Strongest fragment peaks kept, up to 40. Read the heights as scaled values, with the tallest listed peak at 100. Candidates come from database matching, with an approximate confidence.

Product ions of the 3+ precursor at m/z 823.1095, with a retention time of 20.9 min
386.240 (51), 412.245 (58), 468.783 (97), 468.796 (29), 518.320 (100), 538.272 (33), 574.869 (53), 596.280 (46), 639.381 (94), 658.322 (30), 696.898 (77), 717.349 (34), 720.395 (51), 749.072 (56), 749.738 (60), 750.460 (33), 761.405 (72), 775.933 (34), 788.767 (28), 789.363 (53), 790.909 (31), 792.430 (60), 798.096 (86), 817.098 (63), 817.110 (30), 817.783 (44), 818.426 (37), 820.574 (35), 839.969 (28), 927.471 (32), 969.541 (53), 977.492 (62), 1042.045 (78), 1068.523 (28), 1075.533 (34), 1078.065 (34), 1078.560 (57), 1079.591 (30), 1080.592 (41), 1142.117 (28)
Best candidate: SVKAKTAHIVLEDGTKMKGYSFG (99%)
Molecular formula: C110H179N29O33S
Calculated mass: 2466.2941 Da
Precursor error: +5.1 ppm
Matched intensity: 48%
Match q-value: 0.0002
Source protein: Carbamoyl-phosphate synthase [ammonia], mitochondrial (Cps1, Q8C196)
Location: 40-62
What each peak is:
386.240 51 b4
412.245 58 b8++
468.783 97 b9++
468.796 29 n/a
518.320 100 b10++
538.272 33 y10++
574.869 53 b11++
596.280 46 n/a
639.381 94 b12++
658.322 30 y6
696.898 77 b13++
717.349 34 n/a
720.395 51 n/a
749.072 56 n/a
749.738 60 n/a
750.460 33 n/a
761.405 72 n/a
775.933 34 b15++
788.767 28 n/a
789.363 53 y7
790.909 31 n/a
792.430 60 n/a
798.096 86 n/a
817.098 63 precursor-H2O+++
817.110 30 n/a
817.783 44 n/a
818.426 37 n/a
820.574 35 n/a
839.969 28 b16++
927.471 32 n/a
969.541 53 b18++
977.492 62 y18++
1042.045 78 n/a
1068.523 28 n/a
1075.533 34 y10
1078.065 34 n/a
1078.560 57 n/a
1079.591 30 b20++
1080.592 41 n/a
1142.117 28 n/a

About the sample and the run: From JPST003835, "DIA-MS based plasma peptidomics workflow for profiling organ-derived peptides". Species of origin: Mus musculus. Keep in mind that nobody digested this sample with a protease before measuring it. Mass spectrometer: timsTOF HT.